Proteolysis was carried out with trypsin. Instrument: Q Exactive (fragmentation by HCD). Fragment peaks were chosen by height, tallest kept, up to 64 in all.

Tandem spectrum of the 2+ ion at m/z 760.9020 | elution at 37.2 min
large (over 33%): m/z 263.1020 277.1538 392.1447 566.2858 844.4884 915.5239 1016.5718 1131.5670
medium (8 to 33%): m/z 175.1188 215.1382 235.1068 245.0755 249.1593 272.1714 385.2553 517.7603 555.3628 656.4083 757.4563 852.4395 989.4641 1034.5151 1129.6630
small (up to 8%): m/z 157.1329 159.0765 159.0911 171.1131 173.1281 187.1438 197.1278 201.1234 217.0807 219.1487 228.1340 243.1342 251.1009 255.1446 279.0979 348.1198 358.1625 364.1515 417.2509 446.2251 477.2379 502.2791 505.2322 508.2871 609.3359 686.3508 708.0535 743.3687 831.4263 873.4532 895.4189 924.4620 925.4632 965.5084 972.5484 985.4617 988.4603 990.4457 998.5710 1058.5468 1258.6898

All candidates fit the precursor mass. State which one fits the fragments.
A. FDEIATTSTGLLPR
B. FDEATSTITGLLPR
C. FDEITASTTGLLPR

FDEITASTTGLLPR, option C. Compare the matched b and y ions: 12 for A, 9 for B and 14 for C.

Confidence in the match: 0.99
Assigned peaks:
| m/z | ion |
|---|---|
| 175.1188 | y_1+ |
| 272.1714 | y_2+ |
| 385.2553 | y_3+ |
| 555.3628 | y_5+ |
| 656.4083 | y_6+ |
| 757.4563 | y_7+ |
| 844.4884 | y_8+ |
| 915.5239 | y_9+ |
| 1016.5718 | y_10+ |
| 1129.6630 | y_11+ |
| 1258.6898 | y_12+ |
| 263.1020 | b_2+ |
| 392.1447 | b_3+ |
| 505.2322 | b_4+ |
| 255.1446 | y_2-NH3+ |
| 998.5710 | y_10-H2O+ |
| 235.1068 | a_2+ |
| 364.1515 | a_3+ |
| 159.0765 | AS internal |
| 171.1131 | GL internal |
| 187.1438 | IT-CO internal |
| 197.1278 | IT-H2O internal |
| 215.1382 | IT internal |
| 217.0807 | DE-CO internal |
| 243.1342 | EI internal |
| 245.0755 | DE internal |
| 358.1625 | DEI internal |